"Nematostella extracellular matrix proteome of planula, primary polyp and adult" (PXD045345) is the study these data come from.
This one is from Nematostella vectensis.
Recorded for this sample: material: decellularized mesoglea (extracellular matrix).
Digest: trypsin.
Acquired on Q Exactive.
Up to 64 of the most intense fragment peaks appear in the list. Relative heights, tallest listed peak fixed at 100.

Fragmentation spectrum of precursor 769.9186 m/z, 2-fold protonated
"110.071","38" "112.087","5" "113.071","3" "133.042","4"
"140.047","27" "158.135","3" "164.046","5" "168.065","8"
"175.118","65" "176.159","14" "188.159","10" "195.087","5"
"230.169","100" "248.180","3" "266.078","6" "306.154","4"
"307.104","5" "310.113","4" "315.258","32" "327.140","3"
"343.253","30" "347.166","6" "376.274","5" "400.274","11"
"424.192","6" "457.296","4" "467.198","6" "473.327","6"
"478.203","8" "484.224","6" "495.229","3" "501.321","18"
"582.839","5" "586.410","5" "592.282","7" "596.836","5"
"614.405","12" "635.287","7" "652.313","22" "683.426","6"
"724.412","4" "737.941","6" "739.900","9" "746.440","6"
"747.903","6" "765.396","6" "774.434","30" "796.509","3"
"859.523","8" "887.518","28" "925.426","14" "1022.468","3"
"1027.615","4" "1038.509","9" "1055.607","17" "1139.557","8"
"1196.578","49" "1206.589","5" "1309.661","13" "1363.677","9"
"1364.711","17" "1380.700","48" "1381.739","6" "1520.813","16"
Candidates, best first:
#1 [TMT6plex]-IGTIC[Carbamidomethyl]LPAHGDR, probability 99%
Modified residues: a TMT 6/10/11-plex tag on the N-terminus and carbamidomethylation on C5; Theoretical neutral mass: 1537.8238 Da; Error: -0.7 ppm; Backbone bonds with an ion: 9 of 11; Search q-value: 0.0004; Residues whose order the peaks leave open: P7-A8, G10-D11
Fragment ions:
"110.071","38"[imm. H] "112.087","5"[imm. R-NH3] "113.071","3"[n/a] "133.042","4"[imm. C(cam)]
"140.047","27"[n/a] "158.135","3"[n/a] "164.046","5"[n/a] "168.065","8"[n/a]
"175.118","65"[y1+] "176.159","14"[n/a] "188.159","10"[n/a] "195.087","5"[internal HG]
"230.169","100"[cleaved tag] "248.180","3"[n/a] "266.078","6"[n/a] "306.154","4"[internal PAH]
"307.104","5"[n/a] "310.113","4"[internal HGD] "315.258","32"[a1+] "327.140","3"[n/a]
"343.253","30"[b1+] "347.166","6"[y3+] "376.274","5"[n/a] "400.274","11"[b2+]
"424.192","6"[n/a] "457.296","4"[n/a] "467.198","6"[y4-NH3+] "473.327","6"[a3+]
"478.203","8"[internal PAHGD] "484.224","6"[y4+] "495.229","3"[n/a] "501.321","18"[b3+]
"582.839","5"[n/a] "586.410","5"[a4+] "592.282","7"[n/a] "596.836","5"[b9++]
"614.405","12"[b4+] "635.287","7"[y6-NH3+] "652.313","22"[y6+] "683.426","6"[n/a]
"724.412","4"[n/a] "737.941","6"[n/a] "739.900","9"[n/a] "746.440","6"[a5+]
"747.903","6"[n/a] "765.396","6"[y7+] "774.434","30"[b5+] "796.509","3"[n/a]
"859.523","8"[a6+] "887.518","28"[b6+] "925.426","14"[y8+] "1022.468","3"[n/a]
"1027.615","4"[a8+] "1038.509","9"[y9+] "1055.607","17"[b8+] "1139.557","8"[y10+]
"1196.578","49"[y11+] "1206.589","5"[n/a] "1309.661","13"[n/a] "1363.677","9"[n/a]
"1364.711","17"[b11+] "1380.700","48"[n/a] "1381.739","6"[n/a] "1520.813","16"[n/a]